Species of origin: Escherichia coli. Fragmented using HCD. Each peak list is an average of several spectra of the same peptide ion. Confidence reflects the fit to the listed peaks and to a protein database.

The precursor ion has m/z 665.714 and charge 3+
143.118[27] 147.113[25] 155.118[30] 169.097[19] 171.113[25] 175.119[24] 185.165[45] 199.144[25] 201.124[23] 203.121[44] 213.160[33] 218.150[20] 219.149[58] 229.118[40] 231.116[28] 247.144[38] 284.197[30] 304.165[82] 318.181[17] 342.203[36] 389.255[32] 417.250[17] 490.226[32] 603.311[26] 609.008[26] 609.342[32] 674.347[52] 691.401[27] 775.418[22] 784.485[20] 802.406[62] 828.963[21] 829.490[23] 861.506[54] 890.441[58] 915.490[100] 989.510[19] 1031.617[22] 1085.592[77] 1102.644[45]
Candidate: (pam)-VSLGLKQLGEDPWVAIAK
Match confidence: highly likely
Chemical formula: C92H151N23O26 | Calculated monoisotopic mass: 1994.1201 Da | Bond coverage: 3 of 17 | Species: Escherichia coli
Labelled peaks: 147.113 y1 | 218.150 y2 | 609.008 y17^3 | 171.113 b1 | 201.124 y2-NH3 | 143.118 a1 | 609.342 y17^3 13C